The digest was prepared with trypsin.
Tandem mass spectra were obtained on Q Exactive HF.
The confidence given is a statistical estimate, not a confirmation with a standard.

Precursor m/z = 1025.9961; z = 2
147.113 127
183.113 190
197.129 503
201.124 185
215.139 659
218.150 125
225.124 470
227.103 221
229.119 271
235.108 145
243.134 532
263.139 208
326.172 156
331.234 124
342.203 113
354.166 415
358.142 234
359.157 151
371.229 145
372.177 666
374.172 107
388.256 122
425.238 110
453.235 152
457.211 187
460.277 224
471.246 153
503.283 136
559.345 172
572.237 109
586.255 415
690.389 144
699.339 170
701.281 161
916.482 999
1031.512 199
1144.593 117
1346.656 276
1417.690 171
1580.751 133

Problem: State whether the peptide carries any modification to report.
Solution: No, there is none to report.

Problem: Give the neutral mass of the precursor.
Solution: Computed: 2049.978 Da. Method: (m/z − 1.00728) × 2.

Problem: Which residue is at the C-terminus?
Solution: Lysine (K)

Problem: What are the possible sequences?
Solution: EIEVYASDIDPEMVEIAK
Match confidence: confident, 99%

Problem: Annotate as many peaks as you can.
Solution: 147.113: y1 | 201.124: y2-NH3 | 215.139: a2 | 218.150: y2 | 225.124: b2-H2O | 227.103: internal PE | 229.119: internal EV | 235.108: internal YA | 243.134: b2 | 263.139: internal VY | 326.172: internal IDP | 331.234: y3 | 342.203: internal IEV | 354.166: b3-H2O | 358.142: internal PEM | 372.177: b3 | 453.235: b4-H2O | 457.211: internal PEMV | 460.277: y4 | 471.246: b4 | 559.345: y5 | 586.255: internal PEMVE | 690.389: y6 | 699.339: internal PEMVEI | 916.482: y8 | 1031.512: y9 | 1144.593: y10 | 1346.656: y12 | 1417.690: y13 | 1580.751: y14

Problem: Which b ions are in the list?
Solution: b2, b3 and b4.